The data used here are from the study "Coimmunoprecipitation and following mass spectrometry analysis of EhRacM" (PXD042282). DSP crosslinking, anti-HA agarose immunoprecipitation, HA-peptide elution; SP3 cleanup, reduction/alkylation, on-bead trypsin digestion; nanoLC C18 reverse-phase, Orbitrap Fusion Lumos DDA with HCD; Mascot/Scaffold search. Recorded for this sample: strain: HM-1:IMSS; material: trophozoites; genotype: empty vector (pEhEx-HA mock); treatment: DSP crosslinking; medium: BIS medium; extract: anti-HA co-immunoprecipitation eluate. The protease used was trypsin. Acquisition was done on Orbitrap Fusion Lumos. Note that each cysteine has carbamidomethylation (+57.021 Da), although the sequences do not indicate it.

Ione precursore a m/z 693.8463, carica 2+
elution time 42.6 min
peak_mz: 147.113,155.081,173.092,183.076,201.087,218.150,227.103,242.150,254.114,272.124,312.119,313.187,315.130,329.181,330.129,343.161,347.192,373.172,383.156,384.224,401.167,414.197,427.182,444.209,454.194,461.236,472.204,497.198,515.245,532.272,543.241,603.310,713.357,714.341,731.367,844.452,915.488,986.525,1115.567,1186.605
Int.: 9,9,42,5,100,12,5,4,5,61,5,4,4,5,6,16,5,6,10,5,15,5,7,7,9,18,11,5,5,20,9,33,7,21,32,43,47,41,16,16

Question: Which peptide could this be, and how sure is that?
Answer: AEAEAALQAANEAK 0.99

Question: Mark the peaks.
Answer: [(201.087, "b2"), (272.124, "b3"), (915.488, "y9"), (844.452, "y8"), (173.092, "a2"), (986.525, "y10"), (603.310, "y6"), (731.367, "y7"), (714.341, "y7-17"), (532.272, "y5"), (461.236, "y4"), (1186.605, "y12"), (343.161, "int(AEAA)"), (1115.567, "y11"), (401.167, "b4"), (218.150, "y2"), (472.204, "b5"), (383.156, "b4-18"), (543.241, "b6"), (147.113, "y1"), (454.194, "b5-18"), (713.357, "y7-18"), (444.209, "y4-17"), (373.172, "a4"), (330.129, "int(EAE)"), (254.114, "b3-18"), (312.119, "int(EAE-18)"), (183.076, "b2-18"), (384.224, "int(AALQ)"), (515.245, "y5-17"), (329.181, "y3-18"), (347.192, "y3"), (313.187, "int(ALQ)"), (315.130, "int(ANE)"), (242.150, "int(LQ)")]

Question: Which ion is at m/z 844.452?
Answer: The signal at m/z 844.452 is annotated y8: the last 8 residues (LQAANEAK), charge 1+.

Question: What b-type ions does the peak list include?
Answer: b2, b3, b4, b5 and b6.

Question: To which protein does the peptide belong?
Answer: Calcium-regulated actin-bundling protein C-terminal domain-containing protein (EHI_004550, C4LYR5), residues 316 to 329.

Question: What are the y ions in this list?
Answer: y1, y2, y3, y4, y5, y6, y7, y8, y9, y10, y11 and y12.